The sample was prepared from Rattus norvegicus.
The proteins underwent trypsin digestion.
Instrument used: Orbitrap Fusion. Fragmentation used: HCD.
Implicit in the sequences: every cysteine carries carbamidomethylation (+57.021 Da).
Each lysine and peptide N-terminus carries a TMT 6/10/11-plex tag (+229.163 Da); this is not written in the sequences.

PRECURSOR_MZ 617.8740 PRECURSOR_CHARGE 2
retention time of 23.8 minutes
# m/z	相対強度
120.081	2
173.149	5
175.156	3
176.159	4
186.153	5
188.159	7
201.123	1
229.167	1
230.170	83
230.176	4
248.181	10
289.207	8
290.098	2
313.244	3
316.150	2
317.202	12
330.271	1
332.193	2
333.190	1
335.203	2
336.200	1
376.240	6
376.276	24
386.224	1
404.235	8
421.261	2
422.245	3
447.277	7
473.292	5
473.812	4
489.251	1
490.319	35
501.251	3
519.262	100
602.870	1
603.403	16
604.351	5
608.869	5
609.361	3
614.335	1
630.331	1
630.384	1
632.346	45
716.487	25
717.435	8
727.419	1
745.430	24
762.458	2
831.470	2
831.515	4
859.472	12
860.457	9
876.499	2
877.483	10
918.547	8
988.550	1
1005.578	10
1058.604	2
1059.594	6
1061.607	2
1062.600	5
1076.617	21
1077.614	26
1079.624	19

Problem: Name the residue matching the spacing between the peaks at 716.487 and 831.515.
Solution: Gap: 115.028 | Match: aspartate (D) | Residue mass: 115.027

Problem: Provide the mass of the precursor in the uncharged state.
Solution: 1233.733 Da, calculated as (m/z − 1.00728) × 2.

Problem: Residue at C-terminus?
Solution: K = lysine.

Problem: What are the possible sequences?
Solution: SSDLINK (confidence 99%)

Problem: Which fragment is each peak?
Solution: 376.276 (y1), 490.319 (y2), 603.403 (y3), 716.487 (y4), 831.515 (y5), 918.547 (y6), 317.202 (b1), 404.235 (b2), 519.262 (b3), 632.346 (b4), 745.430 (b5), 859.472 (b6), 473.292 (y2-NH3), 386.224 (b2-H2O), 501.251 (b3-H2O), 614.335 (b4-H2O), 727.419 (b5-H2O), 289.207 (a1), 376.240 (a2), 604.351 (a4), 717.435 (a5), 608.869 (precursor-H2O++), 609.361 (precursor-NH3++), 316.150 (SDL internal), 230.170 (intact tag)

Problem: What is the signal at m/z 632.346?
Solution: For m/z 632.346, the assignment is b4: the first 4 residues (SSDL), charge 1+.